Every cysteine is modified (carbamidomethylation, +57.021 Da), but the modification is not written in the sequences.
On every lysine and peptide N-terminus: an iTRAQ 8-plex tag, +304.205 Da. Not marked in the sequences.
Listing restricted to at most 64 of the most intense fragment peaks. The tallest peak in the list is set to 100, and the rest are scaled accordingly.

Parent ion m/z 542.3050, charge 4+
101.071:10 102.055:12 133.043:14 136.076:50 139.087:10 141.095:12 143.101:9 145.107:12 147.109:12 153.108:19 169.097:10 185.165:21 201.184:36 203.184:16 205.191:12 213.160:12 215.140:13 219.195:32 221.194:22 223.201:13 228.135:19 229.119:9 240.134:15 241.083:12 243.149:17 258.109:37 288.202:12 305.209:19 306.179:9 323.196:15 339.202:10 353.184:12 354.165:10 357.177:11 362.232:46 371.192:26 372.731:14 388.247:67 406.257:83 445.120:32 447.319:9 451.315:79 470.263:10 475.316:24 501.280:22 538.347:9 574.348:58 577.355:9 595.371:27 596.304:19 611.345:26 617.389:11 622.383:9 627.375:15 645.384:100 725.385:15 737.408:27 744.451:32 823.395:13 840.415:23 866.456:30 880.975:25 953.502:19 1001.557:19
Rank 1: TPAAVQELVLDNCK
Reliability: 0.99
Formula: C80[13C]14H160N24[15N]2O29S | Precursor mass error: -3.1 ppm | Matched intensity: 49% | Bonds covered: 10 of 13 | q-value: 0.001 | Precursor neutral mass: 2165.191 Da | Order taken from the database: P2-A3, Q6-E7, L8-V9
Fragment matches: Imm-Q at 101.071; Imm-E at 102.055; Imm-C(cam) at 133.043; int PAA at 240.134; cleaved tag at 305.209; y_2(2+) at 306.179; int PAAV at 339.202; int QEL-H2O at 353.184; int VQE at 357.177; int QEL at 371.192; b_1 at 406.257; y_1 at 451.315; int VQEL at 470.263; a_2 at 475.316; b_3 at 574.348; int PAAVQE at 596.304; y_2 at 611.345; a_4 at 617.389; b_4-H2O at 627.375; b_4 at 645.384; y_3 at 725.385; b_5 at 744.451; y_4-NH3 at 823.395; y_4 at 840.415; y_13(2+) at 880.975; y_5 at 953.502; b_7 at 1001.557

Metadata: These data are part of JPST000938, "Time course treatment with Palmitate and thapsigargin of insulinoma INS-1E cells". This sample is of Rattus rattus origin. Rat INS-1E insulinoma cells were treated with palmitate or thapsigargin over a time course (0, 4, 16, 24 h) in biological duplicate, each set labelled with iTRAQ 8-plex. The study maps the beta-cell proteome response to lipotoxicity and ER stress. Conditions of this sample: material: INS-1E insulinoma cells; strain: INS-1E. Digested with trypsin. Setup: LTQ Orbitrap Velos, HCD.